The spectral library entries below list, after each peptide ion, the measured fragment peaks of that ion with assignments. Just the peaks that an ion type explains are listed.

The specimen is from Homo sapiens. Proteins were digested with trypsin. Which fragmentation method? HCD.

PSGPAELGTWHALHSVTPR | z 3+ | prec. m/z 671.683
110.072   22% imm H | 157.097   32% a2 |
159.091   7% imm W | 175.118   6% y1 |
185.091   26% b2 | 224.103   19% b3-H2O |
226.118   10% int GPA | 242.113   11% b3 |
272.171   11% y2 | 298.139   8% int PAE |
348.695   6% y6(2+) | 355.161   10% int GPAE |
373.220   7% y3 | 472.288   6% y4 |
509.277   8% y9(2+) | 521.239   7% b6-H2O |
559.320   52% y5 | 591.315   11% y16(3+) |
602.801   20% b12(2+) | 610.320   26% y17(3+) |
639.332   8% y18(3+) | 665.678   11% parent-H2O(3+) |
681.359   60% y12(2+) | 696.380   71% y6 |
737.898   64% y13(2+) | 793.408   10% y14-H2O(2+) |
802.421   30% y14(2+) | 809.469   49% y7 |
837.932   23% y15(2+) | 880.508   34% y8 |
886.457   37% y16(2+) | 914.975   92% y17(2+) |
949.494   16% y18-H2O(2+) | 949.979   8% y18-NH3(2+) |
958.492   100% y18(2+) | 1017.540   37% y9
ID confidence: 99%

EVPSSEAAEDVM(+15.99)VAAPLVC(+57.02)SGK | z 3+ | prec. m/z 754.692
102.056   6% a1 | 129.102   14% y1-H2O |
147.113   9% y1 | 157.097   6% int PS-CO |
171.113   5% int VA | 183.149   11% int PL-CO |
185.092   11% int PS | 185.165   9% int LV-CO |
201.123   56% a2 | 204.134   8% y2 |
211.108   7% b2-H2O | 211.144   15% int PL |
213.159   5% int LV | 219.116   11% int VM(+15.99)-CO |
229.118   13% b2 | 247.111   11% int VM(+15.99) |
254.114   8% int PSS-H2O | 272.124   7% int PSS |
282.181   5% int APL | 288.118   5% int SEA |
291.166   13% y3 | 310.212   11% int PLV |
318.149   7% int M(+15.99)VA | 362.138   9% int DVM(+15.99) |
380.704   17% y7(2+) | 401.167   16% int PSSE |
451.197   51% y4 | 470.244   7% int PLVC(+57.02) |
472.203   16% int PSSEA | 491.182   5% int EDVM(+15.99) |
543.241   19% int PSSEAA | 550.266   31% y5 |
663.349   12% y6 | 760.403   100% y7 |
831.440   38% y8 | 902.477   33% y9 |
1001.545   15% y10 | 1084.582   5% y11-CH4SO
ID confidence: 98%

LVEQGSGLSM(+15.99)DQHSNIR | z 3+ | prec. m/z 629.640
102.055   8% imm E | 110.071   12% imm H |
175.119   31% y1 | 185.164   100% a2 |
213.159   26% b2 | 258.146   6% int SGL |
489.273   24% y4 | 552.244   26% y9(2+) |
637.299   11% y11(2+) | 677.327   10% y13-CH4SO(2+) |
709.325   39% y13(2+) | 754.395   10% y6 |
869.410   10% y7 | 952.453   14% y8-CH4SO |
1039.491   11% y9-CH4SO | 1103.478   12% y9
ID confidence: 99%

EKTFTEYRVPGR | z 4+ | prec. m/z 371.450
112.088   6% imm R-NH3 | 120.082   54% imm F |
136.077   13% imm Y | 158.093   9% y1-NH3 |
175.120   29% y1 | 232.141   11% y2 |
240.136   33% b2-H2O | 292.687   7% y5(2+) |
311.185   5% y3-H2O | 312.168   10% y3-NH3 |
320.174   11% int YR | 329.195   69% y3 |
341.184   20% b3-H2O | 374.219   100% y6(2+) |
419.243   6% int YRV | 428.265   26% y4 |
429.736   32% y7-H2O(2+) | 431.204   12% int EYR-H2O |
438.741   35% y7(2+) | 449.218   5% int EYR |
488.254   15% b4-H2O | 489.264   21% y8(2+) |
567.340   6% y5-NH3
ID confidence: 99%

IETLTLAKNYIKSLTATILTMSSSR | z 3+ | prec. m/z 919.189
215.141   41% a2 | 243.136   45% b2 |
316.190   7% a3 | 326.174   24% b3-H2O |
344.185   41% b3 | 391.200   7% y7(2+) |
429.275   9% a4 | 436.219   18% y4 |
439.259   14% b4-H2O | 457.270   8% b4 |
540.308   20% b5-H2O | 558.319   12% b5 |
567.261   24% y5 | 653.393   12% b6-H2O |
668.309   70% y6 | 671.405   8% b6 |
724.431   13% b7-H2O | 729.430   12% b13-H2O(2+) |
738.434   20% b13(2+) | 742.445   10% b7 |
748.419   16% y14(2+) | 781.392   100% y7 |
785.972   6% b14-H2O(2+) | 794.977   8% b14(2+) |
894.479   49% y8 | 913.190   18% parent-H2O(3+) |
913.523   33% parent-NH3(3+) | 984.582   8% b9 |
995.529   76% y9 | 1007.567   13% y18(2+) |
1043.084   17% y19(2+) | 1066.566   60% y10 |
1099.626   16% y20(2+) | 1147.650   19% b10 |
1150.152   22% y21(2+) | 1167.615   82% y11 |
1206.696   7% y22(2+) | 1257.226   17% y23(2+) |
1260.733   29% b11 | 1280.702   21% y12 |
1367.734   41% y13 | 1495.826   14% y14
ID confidence: 99%

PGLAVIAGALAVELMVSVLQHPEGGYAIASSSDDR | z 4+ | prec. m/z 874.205
136.076   8% imm Y | 175.119   18% y1 |
185.128   6% int LA | 229.119   8% int VE |
235.120   7% int HP | 268.165   8% b3 |
290.146   35% y2 | 339.202   11% b4 |
379.208   7% int LQH | 405.172   8% y3 |
413.238   7% int LAVE | 438.271   29% b5 |
492.205   24% y4 | 551.356   28% b6 |
579.237   40% y5 | 622.393   23% b7 |
666.269   92% y6 | 679.413   9% b8 |
737.305   100% y7 | 750.451   33% b9 |
772.339   9% y15-H2O(2+) | 781.347   12% y15(2+) |
836.370   8% y16-H2O(2+) | 836.865   16% y16-NH3(2+) |
850.389   29% y8 | 863.534   30% b10 |
901.918   22% y17(2+) | 921.424   12% y9 |
934.572   47% b11 | 951.451   21% y18(2+) |
994.970   42% y19(2+) | 1033.639   23% b12 |
1044.504   37% y20(2+) | 1110.026   19% y21(2+) |
1162.682   64% b13 | 1166.561   9% y22(2+) |
1198.540   6% y12 | 1275.769   27% b14 |
1322.713   6% b27(2+) | 1424.627   21% y14
ID confidence: 99%